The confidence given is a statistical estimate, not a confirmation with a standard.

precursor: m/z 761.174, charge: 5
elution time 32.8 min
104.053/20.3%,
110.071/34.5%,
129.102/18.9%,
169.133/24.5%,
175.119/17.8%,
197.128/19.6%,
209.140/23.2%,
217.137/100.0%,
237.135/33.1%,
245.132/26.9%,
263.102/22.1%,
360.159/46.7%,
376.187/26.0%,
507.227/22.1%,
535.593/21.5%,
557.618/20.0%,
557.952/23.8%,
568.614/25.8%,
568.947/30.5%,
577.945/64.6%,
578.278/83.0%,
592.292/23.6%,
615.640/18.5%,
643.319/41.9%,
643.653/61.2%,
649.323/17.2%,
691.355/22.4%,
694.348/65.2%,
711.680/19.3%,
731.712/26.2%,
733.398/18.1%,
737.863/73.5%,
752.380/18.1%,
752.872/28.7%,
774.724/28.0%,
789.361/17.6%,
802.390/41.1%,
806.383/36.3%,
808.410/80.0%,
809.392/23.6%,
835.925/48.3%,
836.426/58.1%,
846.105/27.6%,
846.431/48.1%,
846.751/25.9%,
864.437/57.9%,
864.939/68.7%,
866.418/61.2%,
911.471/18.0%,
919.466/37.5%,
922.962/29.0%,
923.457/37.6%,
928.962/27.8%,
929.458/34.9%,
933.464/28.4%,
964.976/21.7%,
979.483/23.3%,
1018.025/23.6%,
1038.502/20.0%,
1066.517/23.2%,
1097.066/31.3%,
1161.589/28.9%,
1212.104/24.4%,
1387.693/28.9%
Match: HVIVHEDDHVHLGDQLTEGPVSPEEILDVCGKER - 90%
Elemental formula: C163H257N47O56S
Explained intensity: 57%
Cleavages seen: 15 of 33
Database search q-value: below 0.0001
From protein: DNA-directed RNA polymerase subunit beta' (rpoC, B2UQY1)
Location: 1186-1219
Peaks accounted for: 110.071 (H immonium), 169.133 (internal PV-CO), 175.119 (y1), 197.128 (internal PV), 209.140 (a2), 237.135 (b2), 557.618 (y15+++), 557.952 (y15+++ iso1), 577.945 (b15+++), 578.278 (b15+++ iso1), 592.292 (y5), 615.640 (b16+++), 649.323 (b17+++), 691.355 (y6), 694.348 (y12++), 737.863 (y13++), 789.361 (y7-NH3), 802.390 (b14++), 806.383 (y7), 835.925 (y15++), 836.426 (y15++ iso1), 864.437 (y16++), 864.939 (y16++ iso1), 866.418 (b15++), 919.466 (y8), 922.962 (b16++), 923.457 (b16++ iso1), 928.962 (y17++), 929.458 (y17++ iso1), 964.976 (b17-NH3++), 979.483 (y18++), 1066.517 (b19++), 1161.589 (y10), 1387.693 (y12)

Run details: The sample analysed here came from Akkermansia muciniphila ATCC BAA-835. Sample details: strain: MucT (ATCC BAA-835); material: cells; medium: basal medium; treatment: vehicle control; time: 21 h. The protease used was trypsin. Mass spectrometer Orbitrap Exploris 480, fragmentation HCD.